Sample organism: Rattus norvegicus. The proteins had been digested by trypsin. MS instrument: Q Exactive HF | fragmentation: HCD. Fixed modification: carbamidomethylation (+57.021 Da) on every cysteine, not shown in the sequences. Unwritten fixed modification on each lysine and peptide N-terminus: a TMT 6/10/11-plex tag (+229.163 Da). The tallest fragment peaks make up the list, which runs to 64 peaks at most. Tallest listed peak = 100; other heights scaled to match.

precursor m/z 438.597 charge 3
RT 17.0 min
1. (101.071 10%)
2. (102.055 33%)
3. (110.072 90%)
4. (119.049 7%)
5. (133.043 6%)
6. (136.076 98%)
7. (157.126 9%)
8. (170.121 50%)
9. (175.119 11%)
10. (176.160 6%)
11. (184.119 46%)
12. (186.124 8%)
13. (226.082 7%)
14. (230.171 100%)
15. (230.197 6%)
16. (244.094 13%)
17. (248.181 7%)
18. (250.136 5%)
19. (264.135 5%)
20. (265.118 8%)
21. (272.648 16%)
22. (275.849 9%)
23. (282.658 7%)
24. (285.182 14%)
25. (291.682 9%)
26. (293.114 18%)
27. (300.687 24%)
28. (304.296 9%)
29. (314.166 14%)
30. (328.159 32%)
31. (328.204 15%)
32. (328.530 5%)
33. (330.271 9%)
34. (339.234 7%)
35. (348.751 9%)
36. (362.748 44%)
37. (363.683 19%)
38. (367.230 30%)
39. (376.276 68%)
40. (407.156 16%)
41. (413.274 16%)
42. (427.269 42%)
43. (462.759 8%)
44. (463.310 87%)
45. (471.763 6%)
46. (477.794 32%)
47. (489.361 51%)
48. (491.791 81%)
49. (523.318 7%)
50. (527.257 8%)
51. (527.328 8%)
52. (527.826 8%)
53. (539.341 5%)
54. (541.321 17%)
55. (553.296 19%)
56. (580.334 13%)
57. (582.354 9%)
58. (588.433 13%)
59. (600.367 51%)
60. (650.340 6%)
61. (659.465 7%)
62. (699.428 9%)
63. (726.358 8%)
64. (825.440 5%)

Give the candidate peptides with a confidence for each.
HCQAVLK (prob. 0.99)

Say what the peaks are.
immonium Q at 101.071, immonium H at 110.072, immonium C(cam) at 133.043, b1(2+) at 184.119, whole tag at 230.171, b2(2+) at 264.135, b3(2+) at 328.159, a1 at 339.234, b4(2+) at 363.683, b1 at 367.230, y1 at 376.276, y2 at 489.361, b2 at 527.257, y3 at 588.433, y4 at 659.465, b4 at 726.358

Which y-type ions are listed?
y1, y2, y3 and y4.